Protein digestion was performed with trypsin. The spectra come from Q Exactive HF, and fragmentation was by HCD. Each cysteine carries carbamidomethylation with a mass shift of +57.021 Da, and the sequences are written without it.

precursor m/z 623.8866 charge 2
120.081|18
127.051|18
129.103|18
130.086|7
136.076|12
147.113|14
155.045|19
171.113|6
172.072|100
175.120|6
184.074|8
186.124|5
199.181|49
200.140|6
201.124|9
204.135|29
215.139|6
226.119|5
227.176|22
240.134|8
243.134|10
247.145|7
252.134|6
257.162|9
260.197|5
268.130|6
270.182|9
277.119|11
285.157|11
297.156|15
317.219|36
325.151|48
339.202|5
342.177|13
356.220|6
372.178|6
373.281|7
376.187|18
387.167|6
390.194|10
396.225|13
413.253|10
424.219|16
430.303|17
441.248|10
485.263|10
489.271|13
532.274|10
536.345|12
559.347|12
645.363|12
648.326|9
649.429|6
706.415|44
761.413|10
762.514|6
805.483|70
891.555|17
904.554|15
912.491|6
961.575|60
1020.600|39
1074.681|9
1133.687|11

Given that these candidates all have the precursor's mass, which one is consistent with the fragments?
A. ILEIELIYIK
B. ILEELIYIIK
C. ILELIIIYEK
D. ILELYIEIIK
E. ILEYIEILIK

B - ILEELIYIIK.

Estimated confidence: 99%
Ions assigned: y1-H2O = 129.103 | y1-NH3 = 130.086 | Imm-Y = 136.076 | y1 = 147.113 | a2 = 199.181 | b2 = 227.176 | y2 = 260.197 | b3 = 356.220 | int(LEE) = 372.178 | y3 = 373.281 | b4 = 485.263 | y4 = 536.345 | y5 = 649.429 | y6 = 762.514 | y7 = 891.555 | y8 = 1020.600 | y9 = 1133.687
Another precursor seems to contribute: GNLGVVFEILGK (2+), giving b2 = 172.072 | y2 = 204.135 | b3 = 285.157 | y3 = 317.219 | b4 = 342.177 | y4 = 430.303 | b5 = 441.248 | y5 = 559.347 | y6 = 706.415 | y7 = 805.483 | y8 = 904.554 | y9 = 961.575